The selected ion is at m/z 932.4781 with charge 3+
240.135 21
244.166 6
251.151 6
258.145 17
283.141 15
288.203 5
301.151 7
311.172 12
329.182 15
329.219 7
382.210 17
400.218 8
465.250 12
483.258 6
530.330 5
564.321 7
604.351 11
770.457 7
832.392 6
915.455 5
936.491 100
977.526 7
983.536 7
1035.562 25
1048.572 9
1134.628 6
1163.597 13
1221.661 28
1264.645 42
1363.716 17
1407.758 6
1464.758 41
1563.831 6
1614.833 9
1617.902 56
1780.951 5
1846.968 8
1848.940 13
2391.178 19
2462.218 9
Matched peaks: y(2) +IR = 288.203 | y(4) +LE = 530.330 | y(8) = 936.491 | y(9) +V = 1035.562 | y(10) +V = 1134.628 | y(11) +S = 1221.661 | y(13) +SV = 1407.758 | y(15) +PL = 1617.902 | y(16) +Y = 1780.951 | b(3) +VSA = 258.145 | y(3)-NH3 = 400.218 | b(3)-H2O = 240.135 | internal SAVA = 329.182
Interpretation: VSAVAADDATNYPLSVSVVPGHDLEIR
ID confidence: 0.90
Modifications: none | Calculated monoisotopic mass: 2794.4137 Da | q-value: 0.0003

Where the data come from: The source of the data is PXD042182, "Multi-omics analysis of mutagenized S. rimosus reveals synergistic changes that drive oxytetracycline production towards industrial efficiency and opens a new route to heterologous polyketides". The sample was prepared from Streptomyces rimosus subsp. rimosus. The sample: material: cells. The enzyme used for digestion was trypsin. Spectra were acquired on Q Exactive HF. The peak lists were processed by MaxQuant, which moves fragments of known charge to their 1+ m/z.